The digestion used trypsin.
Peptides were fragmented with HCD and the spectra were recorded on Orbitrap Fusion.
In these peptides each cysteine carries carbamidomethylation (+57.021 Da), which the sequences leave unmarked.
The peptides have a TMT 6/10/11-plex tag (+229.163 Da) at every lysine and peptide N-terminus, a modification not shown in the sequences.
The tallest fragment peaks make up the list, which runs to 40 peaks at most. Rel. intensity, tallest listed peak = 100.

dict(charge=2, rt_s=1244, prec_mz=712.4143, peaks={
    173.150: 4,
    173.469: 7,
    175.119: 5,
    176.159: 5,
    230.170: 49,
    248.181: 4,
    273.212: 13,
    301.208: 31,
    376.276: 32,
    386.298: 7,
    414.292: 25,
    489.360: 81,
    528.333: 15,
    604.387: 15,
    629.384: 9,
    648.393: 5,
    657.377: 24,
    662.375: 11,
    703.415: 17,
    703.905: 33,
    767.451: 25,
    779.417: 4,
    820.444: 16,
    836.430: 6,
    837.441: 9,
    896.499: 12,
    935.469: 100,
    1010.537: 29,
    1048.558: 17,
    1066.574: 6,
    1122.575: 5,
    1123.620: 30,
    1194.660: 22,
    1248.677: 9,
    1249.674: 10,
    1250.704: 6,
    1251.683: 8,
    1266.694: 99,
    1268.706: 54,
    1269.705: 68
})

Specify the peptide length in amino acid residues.
Residues: 8.

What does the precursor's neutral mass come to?
That works out to 1422.814 Da: (m/z − 1.00728) × 2.

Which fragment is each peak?
intact tag	230.17
a1	273.21
b1	301.21
y1	376.28
a2	386.30
b2	414.29
y2	489.36
b3	528.33
y3	604.39
a4	629.38
b4	657.38
precursor-H2O^2	703.42
precursor-NH3^2	703.91
y4	767.45
b5	820.44
y5	896.50
b6	935.47
y6	1010.54
b7	1048.56
y7	1123.62

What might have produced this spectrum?
ALNEYDIK (0.99)

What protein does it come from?
Eukaryotic translation initiation factor 3 subunit 7 (CHLRE_05g242300v5, A0A2K3DSI2), residues 388 to 395.